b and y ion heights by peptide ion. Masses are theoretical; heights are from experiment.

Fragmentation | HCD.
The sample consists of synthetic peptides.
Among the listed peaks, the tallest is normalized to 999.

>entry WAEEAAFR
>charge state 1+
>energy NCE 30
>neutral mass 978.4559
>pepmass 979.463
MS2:
mass_to_charge=175.119; intensity=899; ann=y1
mass_to_charge=258.124; intensity=210; ann=b2
mass_to_charge=322.187; intensity=130; ann=y2
mass_to_charge=387.166; intensity=270; ann=b3
mass_to_charge=464.262; intensity=999; ann=y4
mass_to_charge=516.209; intensity=210; ann=b4
mass_to_charge=587.246; intensity=230; ann=b5
mass_to_charge=593.304; intensity=679; ann=y5
mass_to_charge=658.283; intensity=160; ann=b6
mass_to_charge=722.347; intensity=80; ann=y6

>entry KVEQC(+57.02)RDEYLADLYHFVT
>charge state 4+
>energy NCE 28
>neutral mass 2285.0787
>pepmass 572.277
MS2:
mass_to_charge=110.071; intensity=340; ann=imm H
mass_to_charge=120.066; intensity=749; ann=y1
mass_to_charge=228.171; intensity=20; ann=b2
mass_to_charge=390.208; intensity=30; ann=y6++
mass_to_charge=458.719; intensity=20; ann=b7++
mass_to_charge=503.261; intensity=70; ann=y4
mass_to_charge=523.240; intensity=230; ann=b8++
mass_to_charge=604.772; intensity=999; ann=b9++
mass_to_charge=640.969; intensity=999; ann=b15+++
mass_to_charge=661.314; intensity=669; ann=b10++
mass_to_charge=666.325; intensity=190; ann=y5
mass_to_charge=689.991; intensity=689; ann=b16+++
mass_to_charge=696.832; intensity=180; ann=b11++
mass_to_charge=723.014; intensity=250; ann=b17+++
mass_to_charge=754.346; intensity=609; ann=b12++
mass_to_charge=779.409; intensity=80; ann=y6
mass_to_charge=810.888; intensity=210; ann=b13++
mass_to_charge=892.420; intensity=420; ann=b14++
mass_to_charge=894.436; intensity=160; ann=y7
mass_to_charge=960.949; intensity=90; ann=b15++
mass_to_charge=965.473; intensity=60; ann=y8

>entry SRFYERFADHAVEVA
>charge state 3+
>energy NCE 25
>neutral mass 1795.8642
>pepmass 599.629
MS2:
mass_to_charge=189.123; intensity=307; ann=y2
mass_to_charge=318.166; intensity=77; ann=y3
mass_to_charge=586.778; intensity=192; ann=b9++
mass_to_charge=655.307; intensity=192; ann=b10++
mass_to_charge=690.826; intensity=307; ann=b11++
mass_to_charge=740.357; intensity=384; ann=y7
mass_to_charge=804.881; intensity=999; ann=b13++
mass_to_charge=854.416; intensity=38; ann=b14++

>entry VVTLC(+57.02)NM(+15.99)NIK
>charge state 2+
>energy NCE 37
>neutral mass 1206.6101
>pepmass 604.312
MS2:
mass_to_charge=147.113; intensity=190; ann=y1
mass_to_charge=199.144; intensity=999; ann=b2
mass_to_charge=260.197; intensity=80; ann=y2
mass_to_charge=300.192; intensity=290; ann=b3
mass_to_charge=374.240; intensity=270; ann=y3
mass_to_charge=398.178; intensity=80; ann=y6++
mass_to_charge=454.720; intensity=50; ann=y7++
mass_to_charge=521.275; intensity=160; ann=y4
mass_to_charge=635.318; intensity=340; ann=y5
mass_to_charge=795.349; intensity=739; ann=y6
mass_to_charge=908.433; intensity=220; ann=y7
mass_to_charge=1009.481; intensity=360; ann=y8
mass_to_charge=1108.549; intensity=30; ann=y9

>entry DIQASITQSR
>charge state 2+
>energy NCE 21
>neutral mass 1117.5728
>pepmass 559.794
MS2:
mass_to_charge=175.119; intensity=20; ann=y1
mass_to_charge=229.118; intensity=330; ann=b2
mass_to_charge=262.151; intensity=100; ann=y2
mass_to_charge=357.177; intensity=569; ann=b3
mass_to_charge=390.210; intensity=120; ann=y3
mass_to_charge=428.214; intensity=440; ann=b4
mass_to_charge=445.738; intensity=819; ann=y8++
mass_to_charge=491.257; intensity=999; ann=y4
mass_to_charge=502.280; intensity=30; ann=y9++
mass_to_charge=515.246; intensity=250; ann=b5
mass_to_charge=604.341; intensity=529; ann=y5
mass_to_charge=628.330; intensity=200; ann=b6
mass_to_charge=691.373; intensity=809; ann=y6
mass_to_charge=729.378; intensity=30; ann=b7
mass_to_charge=762.410; intensity=809; ann=y7
mass_to_charge=857.436; intensity=20; ann=b8
mass_to_charge=890.469; intensity=420; ann=y8

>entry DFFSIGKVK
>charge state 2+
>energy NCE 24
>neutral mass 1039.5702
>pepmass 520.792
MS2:
mass_to_charge=147.113; intensity=120; ann=y1
mass_to_charge=246.181; intensity=50; ann=y2
mass_to_charge=263.103; intensity=609; ann=b2
mass_to_charge=374.276; intensity=40; ann=y3
mass_to_charge=389.745; intensity=480; ann=y7++
mass_to_charge=410.171; intensity=170; ann=b3
mass_to_charge=431.298; intensity=330; ann=y4
mass_to_charge=463.279; intensity=260; ann=y8++
mass_to_charge=497.203; intensity=100; ann=b4
mass_to_charge=544.382; intensity=240; ann=y5
mass_to_charge=631.414; intensity=869; ann=y6
mass_to_charge=778.482; intensity=999; ann=y7
mass_to_charge=795.404; intensity=10; ann=b7
mass_to_charge=894.472; intensity=110; ann=b8

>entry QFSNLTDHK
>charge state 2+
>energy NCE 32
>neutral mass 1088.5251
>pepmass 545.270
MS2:
mass_to_charge=147.113; intensity=460; ann=y1
mass_to_charge=276.134; intensity=250; ann=b2
mass_to_charge=284.172; intensity=799; ann=y2
mass_to_charge=363.166; intensity=40; ann=b3
mass_to_charge=364.190; intensity=120; ann=y6++
mass_to_charge=399.199; intensity=320; ann=y3
mass_to_charge=407.706; intensity=150; ann=y7++
mass_to_charge=472.217; intensity=170; ann=b8++
mass_to_charge=500.246; intensity=460; ann=y4
mass_to_charge=613.330; intensity=420; ann=y5
mass_to_charge=727.373; intensity=230; ann=y6
mass_to_charge=814.405; intensity=999; ann=y7
mass_to_charge=961.474; intensity=240; ann=y8

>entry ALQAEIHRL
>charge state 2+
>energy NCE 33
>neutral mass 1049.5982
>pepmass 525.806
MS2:
mass_to_charge=132.102; intensity=40; ann=y1
mass_to_charge=185.128; intensity=230; ann=b2
mass_to_charge=269.677; intensity=40; ann=y4++
mass_to_charge=288.203; intensity=140; ann=y2
mass_to_charge=313.187; intensity=200; ann=b3
mass_to_charge=384.224; intensity=60; ann=b4
mass_to_charge=433.746; intensity=110; ann=y7++
mass_to_charge=490.288; intensity=80; ann=y8++
mass_to_charge=513.267; intensity=50; ann=b5
mass_to_charge=538.346; intensity=310; ann=y4
mass_to_charge=626.351; intensity=30; ann=b6
mass_to_charge=667.389; intensity=430; ann=y5
mass_to_charge=738.426; intensity=999; ann=y6
mass_to_charge=763.410; intensity=10; ann=b7
mass_to_charge=866.484; intensity=669; ann=y7

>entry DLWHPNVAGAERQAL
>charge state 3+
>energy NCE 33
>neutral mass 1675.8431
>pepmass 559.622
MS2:
mass_to_charge=132.102; intensity=350; ann=y1
mass_to_charge=203.139; intensity=80; ann=y2
mass_to_charge=229.118; intensity=200; ann=b2
mass_to_charge=344.193; intensity=30; ann=y6++
mass_to_charge=372.704; intensity=20; ann=y7++
mass_to_charge=382.180; intensity=50; ann=b6++
mass_to_charge=408.222; intensity=10; ann=y8++
mass_to_charge=415.198; intensity=30; ann=b3
mass_to_charge=431.714; intensity=80; ann=b7++
mass_to_charge=467.233; intensity=30; ann=b8++
mass_to_charge=487.299; intensity=130; ann=y4
mass_to_charge=552.257; intensity=290; ann=b4
mass_to_charge=616.341; intensity=240; ann=y5
mass_to_charge=631.834; intensity=30; ann=y12++
mass_to_charge=649.309; intensity=20; ann=b5
mass_to_charge=673.834; intensity=30; ann=b12++
mass_to_charge=687.378; intensity=140; ann=y6
mass_to_charge=724.873; intensity=60; ann=y13++
mass_to_charge=737.863; intensity=50; ann=b13++
mass_to_charge=744.400; intensity=999; ann=y7
mass_to_charge=763.352; intensity=330; ann=b6
mass_to_charge=773.381; intensity=50; ann=b14++
mass_to_charge=815.437; intensity=230; ann=y8
mass_to_charge=862.421; intensity=270; ann=b7
mass_to_charge=914.505; intensity=20; ann=y9
mass_to_charge=933.458; intensity=30; ann=b8
mass_to_charge=990.479; intensity=40; ann=b9
mass_to_charge=1028.548; intensity=10; ann=y10
mass_to_charge=1125.601; intensity=150; ann=y11

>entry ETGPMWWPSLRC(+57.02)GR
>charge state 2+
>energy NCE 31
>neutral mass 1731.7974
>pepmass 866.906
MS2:
mass_to_charge=175.119; intensity=282; ann=y1
mass_to_charge=392.171; intensity=152; ann=y3
mass_to_charge=423.224; intensity=87; ann=y7++
mass_to_charge=516.264; intensity=87; ann=y8++
mass_to_charge=702.292; intensity=152; ann=b6
mass_to_charge=723.350; intensity=261; ann=y11++
mass_to_charge=751.861; intensity=239; ann=y12++
mass_to_charge=802.385; intensity=999; ann=y13++
mass_to_charge=845.441; intensity=478; ann=y7
mass_to_charge=888.371; intensity=65; ann=b7
mass_to_charge=1031.520; intensity=130; ann=y8
mass_to_charge=1217.600; intensity=109; ann=y9
mass_to_charge=1558.693; intensity=130; ann=b13

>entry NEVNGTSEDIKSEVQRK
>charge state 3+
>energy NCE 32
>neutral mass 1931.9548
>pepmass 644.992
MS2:
mass_to_charge=147.113; intensity=107; ann=y1
mass_to_charge=244.093; intensity=741; ann=b2
mass_to_charge=343.161; intensity=269; ann=b3
mass_to_charge=373.711; intensity=21; ann=y6++
mass_to_charge=431.272; intensity=43; ann=y3
mass_to_charge=437.759; intensity=43; ann=y7++
mass_to_charge=494.301; intensity=86; ann=y8++
mass_to_charge=530.341; intensity=64; ann=y4
mass_to_charge=616.336; intensity=43; ann=y10++
mass_to_charge=659.383; intensity=64; ann=y5
mass_to_charge=659.852; intensity=172; ann=y11++
mass_to_charge=738.886; intensity=473; ann=y13++
mass_to_charge=746.416; intensity=322; ann=y6
mass_to_charge=795.908; intensity=999; ann=y14++
mass_to_charge=845.442; intensity=881; ann=y15++
mass_to_charge=874.510; intensity=193; ann=y7
mass_to_charge=909.963; intensity=32; ann=y16++
mass_to_charge=987.595; intensity=97; ann=y8
mass_to_charge=1318.696; intensity=64; ann=y11

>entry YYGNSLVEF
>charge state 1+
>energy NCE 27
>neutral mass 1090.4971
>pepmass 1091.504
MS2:
mass_to_charge=295.129; intensity=344; ann=y2
mass_to_charge=327.134; intensity=723; ann=b2
mass_to_charge=384.155; intensity=241; ann=b3
mass_to_charge=498.198; intensity=775; ann=b4
mass_to_charge=585.230; intensity=740; ann=b5
mass_to_charge=698.314; intensity=999; ann=b6
mass_to_charge=797.383; intensity=861; ann=b7
mass_to_charge=926.425; intensity=655; ann=b8

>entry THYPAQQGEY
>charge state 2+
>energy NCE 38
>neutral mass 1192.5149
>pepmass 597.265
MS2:
mass_to_charge=182.081; intensity=579; ann=y1
mass_to_charge=239.114; intensity=689; ann=b2
mass_to_charge=285.637; intensity=50; ann=b5++
mass_to_charge=349.666; intensity=80; ann=b6++
mass_to_charge=368.145; intensity=10; ann=y3
mass_to_charge=402.177; intensity=999; ann=b3
mass_to_charge=413.696; intensity=20; ann=b7++
mass_to_charge=442.206; intensity=30; ann=b8++
mass_to_charge=496.204; intensity=10; ann=y4
mass_to_charge=499.230; intensity=40; ann=b4
mass_to_charge=570.267; intensity=270; ann=b5
mass_to_charge=698.326; intensity=150; ann=b6
mass_to_charge=826.384; intensity=20; ann=b7
mass_to_charge=883.406; intensity=40; ann=b8
mass_to_charge=1012.448; intensity=20; ann=b9